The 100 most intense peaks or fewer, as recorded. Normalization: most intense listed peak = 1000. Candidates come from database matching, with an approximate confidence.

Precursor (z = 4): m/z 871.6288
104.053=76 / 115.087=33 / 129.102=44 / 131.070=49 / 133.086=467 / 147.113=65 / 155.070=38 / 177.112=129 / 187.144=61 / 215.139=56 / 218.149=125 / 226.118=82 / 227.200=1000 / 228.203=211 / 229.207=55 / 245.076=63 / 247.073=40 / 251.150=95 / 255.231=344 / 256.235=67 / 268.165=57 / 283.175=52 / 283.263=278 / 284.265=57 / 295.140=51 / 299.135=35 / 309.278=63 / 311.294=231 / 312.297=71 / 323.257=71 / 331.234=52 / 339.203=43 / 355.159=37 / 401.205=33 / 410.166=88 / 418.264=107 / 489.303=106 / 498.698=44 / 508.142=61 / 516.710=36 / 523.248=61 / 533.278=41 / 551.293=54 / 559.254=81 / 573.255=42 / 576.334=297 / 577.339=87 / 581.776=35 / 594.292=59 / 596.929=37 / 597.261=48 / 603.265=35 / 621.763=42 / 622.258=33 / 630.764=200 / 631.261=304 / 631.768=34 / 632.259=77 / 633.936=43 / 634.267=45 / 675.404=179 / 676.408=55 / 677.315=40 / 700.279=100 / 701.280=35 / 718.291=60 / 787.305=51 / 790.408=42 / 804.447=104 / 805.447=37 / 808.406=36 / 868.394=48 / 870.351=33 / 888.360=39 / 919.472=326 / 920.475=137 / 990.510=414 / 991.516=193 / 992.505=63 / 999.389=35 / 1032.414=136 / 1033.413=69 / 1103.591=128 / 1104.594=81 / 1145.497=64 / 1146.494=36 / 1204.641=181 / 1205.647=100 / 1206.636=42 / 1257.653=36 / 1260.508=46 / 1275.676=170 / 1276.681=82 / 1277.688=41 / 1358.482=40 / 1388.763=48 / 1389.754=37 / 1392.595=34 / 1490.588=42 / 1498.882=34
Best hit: HLS(+79.97)NVSST(+79.97)GSIDMVDS(+79.97)PQLATLADEVSASLAK, 30%; else HLS(+79.97)NVSS(+79.97)TGSIDMVDS(+79.97)PQLATLADEVSASLAK, 30%; else HLS(+79.97)NVSSTGS(+79.97)IDMVDS(+79.97)PQLATLADEVSASLAK, 20%; else HLS(+79.97)NVS(+79.97)STGSIDMVDS(+79.97)PQLATLADEVSASLAK, 10%; else other, 10%
The peaks do not settle the modification site.
From protein: Microtubule-associated protein tau (MAPT, P10636); Position in protein: 724-755; Species: Homo sapiens; Neutral mass: 3482.486 Da
Peak identities under the best match:
104.053 imm M
129.102 y1-18
147.113 y1
187.144 internal TL-28
215.139 internal TL
218.149 y2
226.118 internal PQ
245.076 internal DE
247.073 internal DM
251.150 b2
331.234 y3
339.203 internal PQL
401.205 internal TLAD
418.264 y4
489.303 y5
508.142 internal DS(+79.97)PQ
516.710 b10-98^2+
533.278 b5-98
573.255 b11-98^2+
576.334 y6
577.339 y6 iso1
603.265 a5
630.764 b12-98^2+
631.261 b5
632.259 b5 iso1
675.404 y7
676.408 y7 iso1
700.279 b6-18
701.280 b6-18 iso1
718.291 b6
804.447 y8
805.447 y8 iso1
888.360 b8-98
919.472 y9
920.475 y9 iso1
990.510 y10
991.516 y10 iso1
999.389 b18-98^2+
1032.414 b10-98
1033.413 b10-98 iso1
1103.591 y11
1104.594 y11 iso1
1145.497 b11-98
1146.494 b11-98 iso1
1204.641 y12
1205.647 y12 iso1
1275.676 y13
1276.681 y13 iso1
1277.688 y13 iso2
1388.763 y14

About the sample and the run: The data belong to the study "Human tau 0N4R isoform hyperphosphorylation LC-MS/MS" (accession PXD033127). The sample was obtained from Homo sapiens. The sample: material: recombinant tau 0N4R protein; genotype: wild type tau; treatment: PKA then SAPK4 phosphorylation. Cleaved with trypsin. MS instrument: Q Exactive.